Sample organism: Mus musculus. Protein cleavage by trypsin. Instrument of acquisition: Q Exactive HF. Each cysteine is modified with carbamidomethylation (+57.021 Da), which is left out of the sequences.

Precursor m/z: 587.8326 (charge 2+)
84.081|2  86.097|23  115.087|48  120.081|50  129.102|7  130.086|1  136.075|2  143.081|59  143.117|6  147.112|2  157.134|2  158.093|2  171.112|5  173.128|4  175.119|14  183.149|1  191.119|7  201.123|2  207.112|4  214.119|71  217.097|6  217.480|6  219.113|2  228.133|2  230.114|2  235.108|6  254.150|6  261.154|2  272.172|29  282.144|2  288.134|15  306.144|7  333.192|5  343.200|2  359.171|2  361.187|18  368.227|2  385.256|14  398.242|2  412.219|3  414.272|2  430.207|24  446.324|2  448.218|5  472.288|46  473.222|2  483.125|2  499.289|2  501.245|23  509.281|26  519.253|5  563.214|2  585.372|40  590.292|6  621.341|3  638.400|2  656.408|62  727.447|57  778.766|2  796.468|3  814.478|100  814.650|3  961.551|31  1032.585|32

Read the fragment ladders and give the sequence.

Neutral mass 1173.651 Da (precursor m/z 587.8326, 2+).

We read the y series from the C-terminus, starting from water plus a proton (19.018):
y1 175.119: +156.101 = R
y2 272.172: +97.053 = P
y3 385.256: +113.084 = L/I
y4 472.288: +87.032 = S
y5 585.372: +113.084 = L/I
y6 656.408: +71.036 = A
y7 727.447: +71.039 = A
y8 814.478: +87.031 = S
y9 961.551: +147.073 = F
y10 1032.585: +71.034 = A
The gap from the last y ion to the whole peptide (MH+) is 142.07, which corresponds to possibly A + A

Reading the b ions from the N-terminus, with a proton (1.007) as the start:
b(n) 143.081: +142.074 = possibly A + A
b(n) 214.119: +71.038 = A
b(n) 361.187: +147.068 = F
b(n) 448.218: +87.031 = S
b(n) 519.253: +71.035 = A
b(n) 590.292: +71.039 = A

What the steps support is {142.074}AFSAALSLPR; they leave the rest open. Mass does not tell L from I, so L stands for either.

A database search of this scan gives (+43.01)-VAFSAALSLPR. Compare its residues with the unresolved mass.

- (+43.01)-V: calculated 142.074, observed 142.074
Peptide mass: 1173.651 Da (calculated).

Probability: 0.90
Fragment matches:
175.119 → y1
272.172 → y2
385.256 → y3
472.288 → y4
585.372 → y5
656.408 → y6
727.447 → y7
814.478 → y8
961.551 → y9
1032.585 → y10
143.081 → b1
214.119 → b2
361.187 → b3
448.218 → b4
519.253 → b5
590.292 → b6
158.093 → y1-NH3
368.227 → y3-NH3
638.400 → y6-H2O
796.468 → y8-H2O
430.207 → b4-H2O
501.245 → b5-H2O
115.087 → a1
333.192 → a3
173.128 → internal-LS-CO
191.119 → internal-AF-CO
201.123 → internal-LS
207.112 → internal-FS-CO
217.097 → internal-FS-H2O
219.113 → internal-AF
230.114 → internal-SAA
235.108 → internal-FS
288.134 → internal-AFS-H2O
306.144 → internal-AFS
343.200 → internal-SAAL
86.097 → immonium L/I
120.081 → immonium F